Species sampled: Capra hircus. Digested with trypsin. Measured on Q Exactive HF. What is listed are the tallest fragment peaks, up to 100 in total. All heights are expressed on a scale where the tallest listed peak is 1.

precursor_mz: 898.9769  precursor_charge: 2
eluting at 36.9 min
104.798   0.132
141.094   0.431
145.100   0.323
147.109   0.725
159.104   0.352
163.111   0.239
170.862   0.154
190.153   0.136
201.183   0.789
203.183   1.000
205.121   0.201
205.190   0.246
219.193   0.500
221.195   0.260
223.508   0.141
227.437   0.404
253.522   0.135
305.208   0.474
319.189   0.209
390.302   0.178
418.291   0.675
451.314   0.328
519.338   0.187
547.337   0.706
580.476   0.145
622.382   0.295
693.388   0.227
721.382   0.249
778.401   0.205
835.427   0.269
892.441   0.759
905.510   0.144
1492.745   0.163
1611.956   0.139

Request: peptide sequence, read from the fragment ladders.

Precursor record: m/z 898.9769 | charge 2+ | neutral mass 1795.939 Da.

y series, read from the C-terminus, beginning at water plus a proton (19.018):
y1 451.314: +432.296 = K(+304.21)
y3 622.382: +171.068 = a gap, perhaps G + N
y5 905.510: +283.128 = a gap, perhaps P + W
What is left from the last y ion to MH+: 891.44 = an open gap

Reading from the N-terminal end, the b series starts at a proton (1.007):
b1 418.291: +417.284 = L/I with the terminal +304.21
b2 547.337: +129.046 = E
b 721.382: +174.045 = a gap consistent with S + S
b 778.401: +57.019 = G
b 835.427: +57.026 = G
b 892.441: +57.014 = G

That gives [+304.2054]-LE[174.045 Da]GGG[283.128 Da][171.068 Da]K[+304.2054]; these steps do not settle the rest. L is written for L/I.

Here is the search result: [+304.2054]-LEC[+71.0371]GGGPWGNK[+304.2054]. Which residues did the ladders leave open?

Gap 174.045 -> C[+71.0371] (174.046)
Gap 283.128 -> PW (283.132)
Gap 171.068 -> GN (171.064)
Peptide mass: 1795.950 Da (calculated).

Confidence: strong, 90%
Fragment ions:
ion	m/z
a1	390.302
b1	418.291
y1	451.314
a2	519.338
b2	547.337
y3	622.382
a3	693.388
b3	721.382
b4	778.401
b5	835.427
b6	892.441
y5	905.510